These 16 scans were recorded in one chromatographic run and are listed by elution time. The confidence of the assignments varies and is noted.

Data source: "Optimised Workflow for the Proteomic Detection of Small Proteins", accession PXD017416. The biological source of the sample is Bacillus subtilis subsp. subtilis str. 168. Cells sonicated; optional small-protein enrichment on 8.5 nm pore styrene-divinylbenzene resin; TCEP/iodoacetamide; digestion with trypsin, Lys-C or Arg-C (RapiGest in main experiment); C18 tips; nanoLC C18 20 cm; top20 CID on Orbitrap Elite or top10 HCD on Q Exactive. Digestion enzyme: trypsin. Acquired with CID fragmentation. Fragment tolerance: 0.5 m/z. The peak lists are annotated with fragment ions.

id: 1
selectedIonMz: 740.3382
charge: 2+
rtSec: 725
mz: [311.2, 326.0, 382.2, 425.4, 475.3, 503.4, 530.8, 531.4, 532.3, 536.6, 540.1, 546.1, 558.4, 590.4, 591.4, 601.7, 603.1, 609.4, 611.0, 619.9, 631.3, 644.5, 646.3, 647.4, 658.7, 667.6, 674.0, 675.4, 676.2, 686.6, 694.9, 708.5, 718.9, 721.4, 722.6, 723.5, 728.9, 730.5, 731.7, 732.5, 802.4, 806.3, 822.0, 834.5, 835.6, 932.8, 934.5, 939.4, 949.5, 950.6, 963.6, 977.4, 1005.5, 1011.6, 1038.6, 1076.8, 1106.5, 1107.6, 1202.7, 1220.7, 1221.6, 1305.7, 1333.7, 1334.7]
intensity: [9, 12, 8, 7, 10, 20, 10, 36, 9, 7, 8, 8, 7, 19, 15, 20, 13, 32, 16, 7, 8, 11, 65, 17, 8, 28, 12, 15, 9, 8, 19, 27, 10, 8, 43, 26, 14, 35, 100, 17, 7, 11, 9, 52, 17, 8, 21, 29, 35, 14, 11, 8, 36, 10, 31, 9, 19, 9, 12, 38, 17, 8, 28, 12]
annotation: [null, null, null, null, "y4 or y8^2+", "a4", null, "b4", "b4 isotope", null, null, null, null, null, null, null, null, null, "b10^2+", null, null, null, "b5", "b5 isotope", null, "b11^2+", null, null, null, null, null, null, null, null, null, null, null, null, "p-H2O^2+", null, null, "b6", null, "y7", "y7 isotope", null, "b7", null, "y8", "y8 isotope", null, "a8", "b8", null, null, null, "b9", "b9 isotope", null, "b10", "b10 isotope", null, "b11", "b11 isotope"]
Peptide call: RVC[+57.0215]DDC[+57.0215]QATNIK - 0.99
Mods: carbamidomethylation on C3 and carbamidomethylation on C6

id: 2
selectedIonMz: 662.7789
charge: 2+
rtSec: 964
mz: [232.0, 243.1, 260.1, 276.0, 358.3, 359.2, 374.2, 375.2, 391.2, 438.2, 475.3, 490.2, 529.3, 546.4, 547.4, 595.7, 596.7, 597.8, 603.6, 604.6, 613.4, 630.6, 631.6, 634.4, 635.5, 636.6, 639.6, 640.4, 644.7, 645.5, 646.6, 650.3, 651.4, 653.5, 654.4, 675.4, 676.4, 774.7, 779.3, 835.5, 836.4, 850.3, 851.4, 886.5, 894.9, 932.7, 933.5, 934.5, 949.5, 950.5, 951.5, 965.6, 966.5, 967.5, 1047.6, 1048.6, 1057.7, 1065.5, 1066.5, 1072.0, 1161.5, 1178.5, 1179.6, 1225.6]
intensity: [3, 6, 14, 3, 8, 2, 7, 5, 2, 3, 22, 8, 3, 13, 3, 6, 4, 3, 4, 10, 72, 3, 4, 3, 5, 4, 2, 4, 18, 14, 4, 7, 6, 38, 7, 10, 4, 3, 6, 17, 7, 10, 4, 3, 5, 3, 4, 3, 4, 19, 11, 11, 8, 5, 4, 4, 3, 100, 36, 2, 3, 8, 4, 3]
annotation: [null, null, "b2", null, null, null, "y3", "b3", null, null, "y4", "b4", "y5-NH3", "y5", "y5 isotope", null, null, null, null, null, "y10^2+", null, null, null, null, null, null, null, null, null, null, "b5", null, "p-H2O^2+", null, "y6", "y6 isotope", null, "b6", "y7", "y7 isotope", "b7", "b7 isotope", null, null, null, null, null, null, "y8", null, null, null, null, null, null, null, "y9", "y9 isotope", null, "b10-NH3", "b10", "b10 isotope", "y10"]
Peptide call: VC[+57.0215]DDC[+57.0215]Q[+0.9840]ATNIK - 0.99
Mods: carbamidomethylation on C2, carbamidomethylation on C5 and deamidation on Q6

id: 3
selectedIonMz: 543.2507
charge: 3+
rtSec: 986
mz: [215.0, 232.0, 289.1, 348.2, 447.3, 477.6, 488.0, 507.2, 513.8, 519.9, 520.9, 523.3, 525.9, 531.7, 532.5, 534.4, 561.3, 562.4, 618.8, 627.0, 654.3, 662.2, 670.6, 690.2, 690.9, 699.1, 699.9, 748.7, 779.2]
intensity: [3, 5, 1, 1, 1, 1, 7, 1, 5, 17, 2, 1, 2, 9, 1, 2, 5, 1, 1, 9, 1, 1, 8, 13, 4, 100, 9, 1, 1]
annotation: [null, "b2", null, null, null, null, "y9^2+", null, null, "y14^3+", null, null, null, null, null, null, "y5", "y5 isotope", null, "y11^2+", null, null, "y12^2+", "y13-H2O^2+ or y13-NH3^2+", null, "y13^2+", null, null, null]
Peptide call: AC[+57.0215]GSYN[+0.9840]GKDINVKSN - 0.95
Mods: carbamidomethylation on C2 and deamidation on N6

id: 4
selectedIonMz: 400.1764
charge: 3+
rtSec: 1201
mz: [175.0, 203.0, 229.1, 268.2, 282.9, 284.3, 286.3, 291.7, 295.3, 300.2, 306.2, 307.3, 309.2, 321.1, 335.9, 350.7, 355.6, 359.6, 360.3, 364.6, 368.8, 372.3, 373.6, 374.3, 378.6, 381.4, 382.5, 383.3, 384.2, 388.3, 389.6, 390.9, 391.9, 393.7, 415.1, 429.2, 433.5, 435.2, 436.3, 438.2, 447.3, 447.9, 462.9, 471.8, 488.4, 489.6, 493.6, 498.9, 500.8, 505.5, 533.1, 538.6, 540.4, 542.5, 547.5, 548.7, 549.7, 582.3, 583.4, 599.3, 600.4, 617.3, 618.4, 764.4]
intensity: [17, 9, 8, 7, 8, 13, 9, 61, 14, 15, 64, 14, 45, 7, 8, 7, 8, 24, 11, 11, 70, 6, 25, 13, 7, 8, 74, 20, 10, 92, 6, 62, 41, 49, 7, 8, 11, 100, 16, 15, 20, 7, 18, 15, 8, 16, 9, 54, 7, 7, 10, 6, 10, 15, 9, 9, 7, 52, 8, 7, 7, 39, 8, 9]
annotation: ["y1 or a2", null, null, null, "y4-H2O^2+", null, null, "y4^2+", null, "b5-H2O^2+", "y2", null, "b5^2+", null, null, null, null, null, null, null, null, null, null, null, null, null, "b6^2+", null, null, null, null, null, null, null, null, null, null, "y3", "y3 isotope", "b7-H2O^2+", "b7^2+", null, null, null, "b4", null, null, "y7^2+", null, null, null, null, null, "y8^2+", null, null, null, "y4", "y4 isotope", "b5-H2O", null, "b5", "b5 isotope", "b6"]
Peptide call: DSREQ[+0.9840]FEMR - 0.85 or DSR[+0.9840]EQFEMR - 0.10
Mods: deamidation on Q5

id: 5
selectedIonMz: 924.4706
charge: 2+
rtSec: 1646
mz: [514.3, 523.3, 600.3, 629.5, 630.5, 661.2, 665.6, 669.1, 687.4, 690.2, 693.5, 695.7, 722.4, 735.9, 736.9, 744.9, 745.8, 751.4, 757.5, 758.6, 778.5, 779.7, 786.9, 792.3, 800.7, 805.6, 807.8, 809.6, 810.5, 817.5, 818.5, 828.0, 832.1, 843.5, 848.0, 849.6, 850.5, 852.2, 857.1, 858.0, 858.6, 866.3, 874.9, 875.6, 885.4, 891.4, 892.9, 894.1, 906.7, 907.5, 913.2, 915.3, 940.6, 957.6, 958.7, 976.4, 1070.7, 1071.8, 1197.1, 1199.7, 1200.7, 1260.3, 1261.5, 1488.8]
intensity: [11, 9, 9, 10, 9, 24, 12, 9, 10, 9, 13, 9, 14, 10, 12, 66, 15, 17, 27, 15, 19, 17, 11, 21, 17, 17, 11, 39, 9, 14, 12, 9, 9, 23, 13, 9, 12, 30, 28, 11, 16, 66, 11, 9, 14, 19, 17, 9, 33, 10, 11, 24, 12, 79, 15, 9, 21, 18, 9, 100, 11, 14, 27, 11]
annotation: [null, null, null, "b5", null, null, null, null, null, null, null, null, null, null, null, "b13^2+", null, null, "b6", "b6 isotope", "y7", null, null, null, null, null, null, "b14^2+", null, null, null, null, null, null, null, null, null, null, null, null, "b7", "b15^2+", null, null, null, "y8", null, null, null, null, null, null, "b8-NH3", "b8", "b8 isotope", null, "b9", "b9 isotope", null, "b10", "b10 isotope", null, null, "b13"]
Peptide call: RENTKQTVLESSDQ[+0.9840]LV - 0.98
Mods: deamidation on Q14

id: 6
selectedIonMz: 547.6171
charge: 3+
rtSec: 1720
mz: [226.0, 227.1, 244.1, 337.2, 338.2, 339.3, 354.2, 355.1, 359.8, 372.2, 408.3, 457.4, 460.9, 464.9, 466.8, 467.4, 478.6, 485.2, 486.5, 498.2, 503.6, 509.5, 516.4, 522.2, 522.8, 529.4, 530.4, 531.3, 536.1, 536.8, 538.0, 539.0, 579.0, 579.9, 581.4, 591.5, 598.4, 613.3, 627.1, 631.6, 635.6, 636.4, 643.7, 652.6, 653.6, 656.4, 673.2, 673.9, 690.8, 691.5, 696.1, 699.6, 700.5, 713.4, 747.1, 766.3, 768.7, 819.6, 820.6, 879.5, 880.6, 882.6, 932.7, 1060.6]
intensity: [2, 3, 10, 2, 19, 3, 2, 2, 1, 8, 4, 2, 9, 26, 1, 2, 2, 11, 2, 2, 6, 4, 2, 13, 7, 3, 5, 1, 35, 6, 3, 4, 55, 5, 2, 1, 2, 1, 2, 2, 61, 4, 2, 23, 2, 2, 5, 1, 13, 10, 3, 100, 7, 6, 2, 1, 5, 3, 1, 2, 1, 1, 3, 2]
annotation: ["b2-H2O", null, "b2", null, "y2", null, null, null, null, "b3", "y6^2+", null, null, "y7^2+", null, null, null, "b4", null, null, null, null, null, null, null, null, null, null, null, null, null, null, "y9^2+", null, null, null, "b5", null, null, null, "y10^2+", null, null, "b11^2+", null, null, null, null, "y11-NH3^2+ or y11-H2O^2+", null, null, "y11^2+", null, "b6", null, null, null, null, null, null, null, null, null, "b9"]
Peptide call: DQQILDLPHKDYR - 0.99
Mods: none

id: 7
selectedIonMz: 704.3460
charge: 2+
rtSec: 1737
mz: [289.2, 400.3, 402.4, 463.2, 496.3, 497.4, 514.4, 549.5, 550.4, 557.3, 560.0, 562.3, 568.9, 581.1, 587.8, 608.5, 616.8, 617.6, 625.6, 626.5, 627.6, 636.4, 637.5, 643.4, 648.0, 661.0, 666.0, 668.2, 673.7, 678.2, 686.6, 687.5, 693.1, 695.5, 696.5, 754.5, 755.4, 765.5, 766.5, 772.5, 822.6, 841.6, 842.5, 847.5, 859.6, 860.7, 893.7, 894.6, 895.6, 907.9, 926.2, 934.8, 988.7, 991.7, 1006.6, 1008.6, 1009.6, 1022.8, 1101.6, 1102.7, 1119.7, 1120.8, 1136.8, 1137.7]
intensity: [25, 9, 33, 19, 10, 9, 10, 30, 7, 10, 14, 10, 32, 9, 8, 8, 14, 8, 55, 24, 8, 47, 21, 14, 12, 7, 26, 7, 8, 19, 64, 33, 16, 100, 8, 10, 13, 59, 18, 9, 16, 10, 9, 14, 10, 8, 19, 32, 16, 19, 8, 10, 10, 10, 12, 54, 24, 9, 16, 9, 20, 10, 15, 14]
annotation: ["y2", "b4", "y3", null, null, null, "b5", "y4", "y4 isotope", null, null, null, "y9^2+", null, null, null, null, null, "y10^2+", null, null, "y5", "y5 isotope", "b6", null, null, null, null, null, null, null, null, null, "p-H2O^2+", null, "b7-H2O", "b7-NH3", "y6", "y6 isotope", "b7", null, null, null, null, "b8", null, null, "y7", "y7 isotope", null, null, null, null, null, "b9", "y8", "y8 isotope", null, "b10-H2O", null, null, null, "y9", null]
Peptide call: GTIQNQ[+0.9840]ESFLNR - 0.95
Mods: deamidation on Q6

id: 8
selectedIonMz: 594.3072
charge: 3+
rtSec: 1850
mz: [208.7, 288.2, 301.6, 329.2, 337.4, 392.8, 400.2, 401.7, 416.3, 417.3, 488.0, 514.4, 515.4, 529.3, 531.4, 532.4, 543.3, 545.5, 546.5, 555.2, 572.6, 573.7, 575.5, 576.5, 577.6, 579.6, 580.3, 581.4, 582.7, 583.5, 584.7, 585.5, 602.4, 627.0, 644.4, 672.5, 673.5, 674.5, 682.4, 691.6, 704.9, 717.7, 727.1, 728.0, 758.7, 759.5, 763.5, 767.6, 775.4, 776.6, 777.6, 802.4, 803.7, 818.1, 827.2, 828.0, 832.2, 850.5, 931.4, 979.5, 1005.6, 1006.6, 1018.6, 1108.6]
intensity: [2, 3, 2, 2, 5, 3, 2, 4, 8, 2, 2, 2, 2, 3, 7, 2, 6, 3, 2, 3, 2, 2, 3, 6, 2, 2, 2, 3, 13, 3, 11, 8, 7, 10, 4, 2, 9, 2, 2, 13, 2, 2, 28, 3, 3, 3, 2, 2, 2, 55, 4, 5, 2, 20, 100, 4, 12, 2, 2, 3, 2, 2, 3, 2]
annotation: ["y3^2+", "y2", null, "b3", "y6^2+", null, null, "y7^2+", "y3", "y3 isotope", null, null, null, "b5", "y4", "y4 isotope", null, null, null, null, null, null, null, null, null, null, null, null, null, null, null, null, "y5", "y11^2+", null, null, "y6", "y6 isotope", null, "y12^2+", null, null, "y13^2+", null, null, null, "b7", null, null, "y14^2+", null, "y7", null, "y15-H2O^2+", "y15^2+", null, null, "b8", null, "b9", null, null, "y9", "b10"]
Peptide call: KTVAESFSQ[+0.9840]EAADKLR - 0.99
Mods: deamidation on Q9

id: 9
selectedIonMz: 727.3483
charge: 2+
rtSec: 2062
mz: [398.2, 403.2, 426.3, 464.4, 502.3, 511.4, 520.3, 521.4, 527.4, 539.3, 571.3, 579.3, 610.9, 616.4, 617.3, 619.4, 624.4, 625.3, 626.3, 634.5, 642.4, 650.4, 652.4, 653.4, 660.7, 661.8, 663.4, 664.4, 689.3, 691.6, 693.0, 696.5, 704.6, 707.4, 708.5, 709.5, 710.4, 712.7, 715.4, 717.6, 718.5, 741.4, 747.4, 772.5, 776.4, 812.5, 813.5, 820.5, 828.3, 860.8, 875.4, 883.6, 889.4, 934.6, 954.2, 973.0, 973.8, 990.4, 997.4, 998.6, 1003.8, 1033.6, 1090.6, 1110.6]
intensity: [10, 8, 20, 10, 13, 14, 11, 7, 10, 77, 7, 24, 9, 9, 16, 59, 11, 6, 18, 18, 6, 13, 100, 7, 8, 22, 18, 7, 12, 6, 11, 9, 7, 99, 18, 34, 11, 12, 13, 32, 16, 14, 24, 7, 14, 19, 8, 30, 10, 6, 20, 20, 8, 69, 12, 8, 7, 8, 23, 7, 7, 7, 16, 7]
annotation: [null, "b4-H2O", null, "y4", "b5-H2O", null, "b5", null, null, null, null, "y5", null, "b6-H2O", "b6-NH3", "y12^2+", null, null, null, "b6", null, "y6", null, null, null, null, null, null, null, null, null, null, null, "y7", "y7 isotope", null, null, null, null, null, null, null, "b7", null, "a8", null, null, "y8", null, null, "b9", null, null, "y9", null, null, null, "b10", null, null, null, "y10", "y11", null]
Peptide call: SEFGVNLGADTTSR - 0.99
Mods: none

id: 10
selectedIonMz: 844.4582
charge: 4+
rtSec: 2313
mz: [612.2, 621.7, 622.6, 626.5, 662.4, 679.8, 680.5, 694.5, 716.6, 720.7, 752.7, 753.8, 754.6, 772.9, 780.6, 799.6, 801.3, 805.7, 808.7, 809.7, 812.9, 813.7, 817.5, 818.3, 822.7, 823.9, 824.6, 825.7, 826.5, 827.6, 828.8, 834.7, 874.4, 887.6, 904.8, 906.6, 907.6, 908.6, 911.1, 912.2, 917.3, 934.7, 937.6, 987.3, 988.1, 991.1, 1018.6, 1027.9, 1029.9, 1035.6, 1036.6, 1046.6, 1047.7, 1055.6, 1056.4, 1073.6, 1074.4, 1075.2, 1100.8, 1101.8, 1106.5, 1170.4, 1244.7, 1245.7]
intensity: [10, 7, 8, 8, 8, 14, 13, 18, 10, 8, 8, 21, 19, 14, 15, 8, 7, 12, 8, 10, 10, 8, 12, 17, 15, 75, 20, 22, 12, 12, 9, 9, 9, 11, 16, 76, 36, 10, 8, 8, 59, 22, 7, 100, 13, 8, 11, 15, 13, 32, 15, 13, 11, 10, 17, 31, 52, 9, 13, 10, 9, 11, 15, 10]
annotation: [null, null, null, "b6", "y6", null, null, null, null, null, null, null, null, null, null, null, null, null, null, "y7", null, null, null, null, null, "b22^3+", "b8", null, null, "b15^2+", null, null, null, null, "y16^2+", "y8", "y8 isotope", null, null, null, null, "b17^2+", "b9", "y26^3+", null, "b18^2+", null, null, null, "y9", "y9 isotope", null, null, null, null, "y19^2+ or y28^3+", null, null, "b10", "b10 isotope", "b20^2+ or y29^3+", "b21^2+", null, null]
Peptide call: GVMKPIPTLYKPLKSVDIETKEPFSASIER selected as M+1 - 0.99
Mods: none

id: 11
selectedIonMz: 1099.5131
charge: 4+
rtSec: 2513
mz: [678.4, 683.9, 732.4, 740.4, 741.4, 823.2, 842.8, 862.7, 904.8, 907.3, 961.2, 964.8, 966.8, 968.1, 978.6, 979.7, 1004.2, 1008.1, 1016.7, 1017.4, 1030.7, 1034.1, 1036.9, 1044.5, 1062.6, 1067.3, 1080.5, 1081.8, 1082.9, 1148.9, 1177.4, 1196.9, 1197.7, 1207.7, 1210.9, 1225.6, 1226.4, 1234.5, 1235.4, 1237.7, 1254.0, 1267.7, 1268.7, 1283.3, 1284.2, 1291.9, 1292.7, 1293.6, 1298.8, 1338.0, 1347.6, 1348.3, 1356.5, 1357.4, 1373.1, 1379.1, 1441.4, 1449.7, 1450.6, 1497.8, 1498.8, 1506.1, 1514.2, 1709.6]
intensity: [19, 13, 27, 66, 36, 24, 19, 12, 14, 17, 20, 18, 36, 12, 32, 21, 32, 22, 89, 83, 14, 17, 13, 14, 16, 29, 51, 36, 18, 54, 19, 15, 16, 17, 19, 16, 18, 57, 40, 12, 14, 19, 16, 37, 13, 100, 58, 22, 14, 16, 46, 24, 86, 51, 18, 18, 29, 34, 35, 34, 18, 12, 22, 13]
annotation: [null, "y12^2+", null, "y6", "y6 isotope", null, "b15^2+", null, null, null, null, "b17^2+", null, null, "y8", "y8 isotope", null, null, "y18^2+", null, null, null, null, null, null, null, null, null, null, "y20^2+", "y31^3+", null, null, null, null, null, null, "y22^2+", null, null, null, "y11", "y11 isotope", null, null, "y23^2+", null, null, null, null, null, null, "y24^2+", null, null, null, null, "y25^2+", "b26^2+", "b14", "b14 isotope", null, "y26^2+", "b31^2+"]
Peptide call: FLSTSTKTSNETAEWEDGN[+0.9840]TYPVIKVEVSSDTHPFYTGR - 0.75 or FLSTSTKTSN[+0.9840]ETAEWEDGNTYPVIKVEVSSDTHPFYTGR - 0.05 or another sequence or form - 0.20

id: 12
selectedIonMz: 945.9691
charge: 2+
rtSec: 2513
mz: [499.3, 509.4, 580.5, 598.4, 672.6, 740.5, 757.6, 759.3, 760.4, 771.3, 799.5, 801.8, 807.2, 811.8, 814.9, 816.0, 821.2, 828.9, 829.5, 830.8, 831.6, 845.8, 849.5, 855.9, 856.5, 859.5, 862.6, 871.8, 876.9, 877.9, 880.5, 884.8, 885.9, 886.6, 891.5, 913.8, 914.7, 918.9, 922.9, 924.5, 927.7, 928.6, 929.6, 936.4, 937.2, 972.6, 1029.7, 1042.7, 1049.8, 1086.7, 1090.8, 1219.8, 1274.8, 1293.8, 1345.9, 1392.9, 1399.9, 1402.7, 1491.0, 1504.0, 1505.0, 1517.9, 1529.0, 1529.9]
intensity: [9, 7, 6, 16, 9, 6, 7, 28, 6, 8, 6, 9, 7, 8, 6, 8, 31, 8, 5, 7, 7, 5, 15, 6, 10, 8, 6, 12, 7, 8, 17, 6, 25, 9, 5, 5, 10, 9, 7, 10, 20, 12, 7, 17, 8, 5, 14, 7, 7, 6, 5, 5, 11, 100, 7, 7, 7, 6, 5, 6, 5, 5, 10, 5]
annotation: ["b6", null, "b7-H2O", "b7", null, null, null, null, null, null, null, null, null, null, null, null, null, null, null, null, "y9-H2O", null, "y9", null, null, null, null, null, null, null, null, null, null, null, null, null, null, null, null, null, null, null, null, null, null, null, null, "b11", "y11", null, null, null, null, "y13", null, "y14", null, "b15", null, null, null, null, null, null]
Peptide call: AVAAGEVPFSLGSDTGGSIR - 0.80 or another sequence or form - 0.20

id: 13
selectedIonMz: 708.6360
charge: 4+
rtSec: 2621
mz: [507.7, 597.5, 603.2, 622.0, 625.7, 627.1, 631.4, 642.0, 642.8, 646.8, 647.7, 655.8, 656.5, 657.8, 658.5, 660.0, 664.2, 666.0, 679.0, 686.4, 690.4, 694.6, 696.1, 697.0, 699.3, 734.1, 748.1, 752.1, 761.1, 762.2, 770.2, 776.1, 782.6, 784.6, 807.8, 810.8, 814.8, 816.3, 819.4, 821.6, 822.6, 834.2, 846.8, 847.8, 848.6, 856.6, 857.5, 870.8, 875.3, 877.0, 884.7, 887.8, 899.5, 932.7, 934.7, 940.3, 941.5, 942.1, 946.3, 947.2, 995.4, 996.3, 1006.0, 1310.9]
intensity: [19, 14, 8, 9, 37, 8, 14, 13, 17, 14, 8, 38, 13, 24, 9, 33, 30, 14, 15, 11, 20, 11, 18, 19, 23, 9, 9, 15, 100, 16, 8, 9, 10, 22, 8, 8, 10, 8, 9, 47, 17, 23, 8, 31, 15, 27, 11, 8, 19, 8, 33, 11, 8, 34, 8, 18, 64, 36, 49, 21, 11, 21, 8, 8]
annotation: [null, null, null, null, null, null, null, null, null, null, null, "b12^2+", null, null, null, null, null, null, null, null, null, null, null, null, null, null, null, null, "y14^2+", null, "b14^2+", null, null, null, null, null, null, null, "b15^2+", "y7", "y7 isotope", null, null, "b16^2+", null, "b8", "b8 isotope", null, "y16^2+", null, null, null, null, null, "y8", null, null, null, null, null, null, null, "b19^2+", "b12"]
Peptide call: AVEDAKKNLIEVPMVGTTIPHEIIGR selected as M+1 - 0.75 or AVEDAKKN[+0.9840]LIEVPMVGTTIPHEIIGR - 0.15

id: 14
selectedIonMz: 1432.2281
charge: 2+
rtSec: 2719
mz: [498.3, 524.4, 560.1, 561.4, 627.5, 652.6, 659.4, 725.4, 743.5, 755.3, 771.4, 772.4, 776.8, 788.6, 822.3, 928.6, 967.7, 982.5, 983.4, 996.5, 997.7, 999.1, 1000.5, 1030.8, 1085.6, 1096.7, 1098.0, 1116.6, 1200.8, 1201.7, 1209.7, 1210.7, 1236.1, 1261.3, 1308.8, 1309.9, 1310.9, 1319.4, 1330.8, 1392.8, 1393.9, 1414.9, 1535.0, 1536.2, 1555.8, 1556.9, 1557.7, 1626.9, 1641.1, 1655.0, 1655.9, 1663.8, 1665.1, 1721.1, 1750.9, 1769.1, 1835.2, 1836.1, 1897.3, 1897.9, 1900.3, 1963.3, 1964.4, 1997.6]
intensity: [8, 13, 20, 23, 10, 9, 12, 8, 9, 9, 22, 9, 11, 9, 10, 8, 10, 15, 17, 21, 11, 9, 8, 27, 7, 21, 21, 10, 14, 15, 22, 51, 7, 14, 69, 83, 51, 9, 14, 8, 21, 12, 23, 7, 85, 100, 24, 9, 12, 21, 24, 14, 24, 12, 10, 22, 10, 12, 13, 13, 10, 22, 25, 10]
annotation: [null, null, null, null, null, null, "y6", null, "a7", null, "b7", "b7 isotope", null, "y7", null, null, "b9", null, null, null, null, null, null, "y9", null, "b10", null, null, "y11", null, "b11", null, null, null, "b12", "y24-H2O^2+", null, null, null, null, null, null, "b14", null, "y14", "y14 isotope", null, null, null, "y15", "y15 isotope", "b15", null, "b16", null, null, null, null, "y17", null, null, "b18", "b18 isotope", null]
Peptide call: LNVGYSHPVEIVPEEGIEIEVPSQTK - 0.99
Mods: none

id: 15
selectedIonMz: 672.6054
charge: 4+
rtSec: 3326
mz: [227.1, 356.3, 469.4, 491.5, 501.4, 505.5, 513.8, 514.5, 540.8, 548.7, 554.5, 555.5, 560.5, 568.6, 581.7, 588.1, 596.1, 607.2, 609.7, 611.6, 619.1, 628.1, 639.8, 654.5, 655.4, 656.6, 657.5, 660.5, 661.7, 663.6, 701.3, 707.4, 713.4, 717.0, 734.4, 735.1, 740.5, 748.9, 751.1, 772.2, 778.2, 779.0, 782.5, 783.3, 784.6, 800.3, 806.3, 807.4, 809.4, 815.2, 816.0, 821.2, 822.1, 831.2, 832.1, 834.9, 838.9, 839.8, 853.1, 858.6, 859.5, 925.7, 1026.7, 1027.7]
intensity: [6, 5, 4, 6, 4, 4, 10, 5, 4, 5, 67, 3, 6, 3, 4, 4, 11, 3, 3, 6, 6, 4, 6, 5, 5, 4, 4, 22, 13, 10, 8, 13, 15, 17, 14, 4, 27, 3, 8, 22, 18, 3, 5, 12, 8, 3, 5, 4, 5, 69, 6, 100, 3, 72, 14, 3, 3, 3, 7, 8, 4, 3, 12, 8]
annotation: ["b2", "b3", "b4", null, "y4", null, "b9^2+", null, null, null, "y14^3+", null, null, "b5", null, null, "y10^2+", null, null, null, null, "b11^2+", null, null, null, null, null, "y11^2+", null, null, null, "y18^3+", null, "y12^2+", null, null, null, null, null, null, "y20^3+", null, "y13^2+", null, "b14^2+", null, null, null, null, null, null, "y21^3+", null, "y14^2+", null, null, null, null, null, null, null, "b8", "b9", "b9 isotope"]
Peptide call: ILEIVDKNTPMLEAFREADNVLR selected as M+1 - 0.75 or ILEIVDKNTPMLEAFREADN[+0.9840]VLR - 0.10 or another sequence or form - 0.15

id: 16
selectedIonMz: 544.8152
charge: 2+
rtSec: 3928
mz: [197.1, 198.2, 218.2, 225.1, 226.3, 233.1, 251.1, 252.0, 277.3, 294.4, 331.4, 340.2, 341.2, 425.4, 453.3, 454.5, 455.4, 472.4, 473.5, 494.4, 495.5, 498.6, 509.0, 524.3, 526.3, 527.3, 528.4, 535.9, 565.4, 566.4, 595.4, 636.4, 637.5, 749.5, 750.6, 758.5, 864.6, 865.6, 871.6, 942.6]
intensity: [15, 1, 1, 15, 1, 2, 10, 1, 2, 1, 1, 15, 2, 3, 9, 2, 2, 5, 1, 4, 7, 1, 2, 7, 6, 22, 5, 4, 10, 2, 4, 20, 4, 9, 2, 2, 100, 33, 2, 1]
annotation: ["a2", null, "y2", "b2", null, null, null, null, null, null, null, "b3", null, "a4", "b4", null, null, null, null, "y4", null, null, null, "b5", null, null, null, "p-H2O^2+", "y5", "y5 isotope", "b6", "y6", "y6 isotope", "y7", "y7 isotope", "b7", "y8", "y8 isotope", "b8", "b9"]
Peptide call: [+26.0157]-VVDLAAYIAK - 0.80 or another sequence or form - 0.20